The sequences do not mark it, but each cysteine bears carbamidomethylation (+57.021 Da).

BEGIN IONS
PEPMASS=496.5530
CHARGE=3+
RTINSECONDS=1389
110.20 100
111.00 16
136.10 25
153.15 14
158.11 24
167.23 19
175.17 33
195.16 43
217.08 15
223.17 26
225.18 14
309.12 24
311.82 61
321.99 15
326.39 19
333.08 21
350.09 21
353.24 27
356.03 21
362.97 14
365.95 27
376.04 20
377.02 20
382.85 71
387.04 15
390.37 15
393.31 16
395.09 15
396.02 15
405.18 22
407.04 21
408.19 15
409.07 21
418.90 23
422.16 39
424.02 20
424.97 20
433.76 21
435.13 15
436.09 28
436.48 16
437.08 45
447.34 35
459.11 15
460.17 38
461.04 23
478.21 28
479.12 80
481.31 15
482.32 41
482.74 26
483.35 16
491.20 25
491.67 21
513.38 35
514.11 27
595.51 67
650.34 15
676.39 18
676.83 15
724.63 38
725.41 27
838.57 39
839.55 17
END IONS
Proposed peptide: HGGTCHNEIGSYR
Match confidence: confident, 99%
Other possibilities: -
Precursor mass error: +0.0 ppm
Bond coverage: 8 of 12
Observed mass: 1486.637 Da
Fragment assignments: {"110.20": "immonium H", "382.85": "b7++", "595.51": "y5", "195.16": "b2", "482.32": "y4", "838.57": "y7", "724.63": "y6", "447.34": "b8++", "513.38": "b5", "175.17": "y1", "353.24": "b4", "136.10": "immonium Y", "167.23": "a2", "839.55": "y7 isotope", "650.34": "b6", "362.97": "y6++"}

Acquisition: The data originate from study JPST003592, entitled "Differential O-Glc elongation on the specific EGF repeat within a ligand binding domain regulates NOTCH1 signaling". Organisms in this study: Homo sapiens and Mus musculus. The protease here was trypsin. Acquisition: HCD on Orbitrap Fusion. Expect fragment mass errors of up to 0.5 m/z.